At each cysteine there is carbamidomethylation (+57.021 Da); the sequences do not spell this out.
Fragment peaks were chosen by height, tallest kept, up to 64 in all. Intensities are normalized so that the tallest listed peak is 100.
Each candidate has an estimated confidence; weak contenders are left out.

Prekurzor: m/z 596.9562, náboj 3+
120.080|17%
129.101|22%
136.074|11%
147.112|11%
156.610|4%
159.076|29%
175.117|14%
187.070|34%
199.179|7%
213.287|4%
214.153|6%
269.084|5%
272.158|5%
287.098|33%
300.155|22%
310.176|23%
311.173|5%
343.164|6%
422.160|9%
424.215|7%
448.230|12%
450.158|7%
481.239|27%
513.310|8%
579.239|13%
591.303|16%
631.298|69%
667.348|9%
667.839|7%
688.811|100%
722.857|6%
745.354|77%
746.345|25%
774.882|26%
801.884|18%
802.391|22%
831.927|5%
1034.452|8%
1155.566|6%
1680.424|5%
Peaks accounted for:
175.117,y1 +R
448.230,y3 +CI
1034.452,y9
631.298,y11(2+) +AR
688.811,y12(2+) +D
745.354,y13(2+) +I
187.070,b2 +DA
300.155,b3 +L
159.076,a2
272.158,a3
Suggested sequence: DALIDARPSSAEDCIR (confidence 90%)
Modifications: only the fixed ones; Monoisotopic mass: 1787.8472 Da; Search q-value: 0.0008; From protein: E1 ubiquitin-activating enzyme (uba-1, Q27481); Residues: 743-758

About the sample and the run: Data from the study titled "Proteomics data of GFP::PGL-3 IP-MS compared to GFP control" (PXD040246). The biological source of the sample is Caenorhabditis elegans. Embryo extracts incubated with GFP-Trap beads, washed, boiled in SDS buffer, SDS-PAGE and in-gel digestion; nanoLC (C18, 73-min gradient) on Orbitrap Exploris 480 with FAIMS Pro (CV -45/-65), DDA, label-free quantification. Experimental condition: material: embryos; treatment: heat stress (26 °C); extract: GFP-Trap immunoprecipitation. The digestion used trypsin. The measurements used Orbitrap Exploris 480 as the mass spectrometer and HCD for fragmentation.